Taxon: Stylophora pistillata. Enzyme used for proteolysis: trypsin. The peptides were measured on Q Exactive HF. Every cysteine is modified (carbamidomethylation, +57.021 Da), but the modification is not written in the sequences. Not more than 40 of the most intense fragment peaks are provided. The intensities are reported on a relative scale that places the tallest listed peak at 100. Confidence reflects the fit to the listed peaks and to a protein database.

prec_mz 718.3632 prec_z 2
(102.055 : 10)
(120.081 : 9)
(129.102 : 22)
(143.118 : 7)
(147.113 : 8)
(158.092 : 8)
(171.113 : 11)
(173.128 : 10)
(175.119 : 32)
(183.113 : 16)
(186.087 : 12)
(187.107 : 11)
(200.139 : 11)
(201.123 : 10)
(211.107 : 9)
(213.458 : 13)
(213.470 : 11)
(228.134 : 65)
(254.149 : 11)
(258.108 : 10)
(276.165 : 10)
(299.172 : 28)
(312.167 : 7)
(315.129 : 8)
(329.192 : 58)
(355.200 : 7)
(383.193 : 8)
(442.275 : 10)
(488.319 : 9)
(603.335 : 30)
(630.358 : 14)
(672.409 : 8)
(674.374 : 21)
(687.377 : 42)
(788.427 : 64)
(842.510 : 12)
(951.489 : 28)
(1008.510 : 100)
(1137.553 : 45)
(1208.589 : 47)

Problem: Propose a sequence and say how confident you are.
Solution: INAEGYTGSTLPGR
Estimated probability: 0.99
Other contenders: n/a

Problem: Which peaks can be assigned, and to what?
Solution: y_1 (175.119) | y_3 (329.192) | y_4 (442.275) | y_6 (630.358) | y_7 (687.377) | y_8 (788.427) | y_9 (951.489) | y_10 (1008.510) | y_11 (1137.553) | y_12 (1208.589) | b_2 (228.134) | b_3 (299.172) | y_1-NH3 (158.092) | y_3-NH3 (312.167) | b_2-NH3 (211.107) | a_2 (200.139) | int NA (186.087) | int AEG (258.108) | int NAE (315.129) | imm. E (102.055)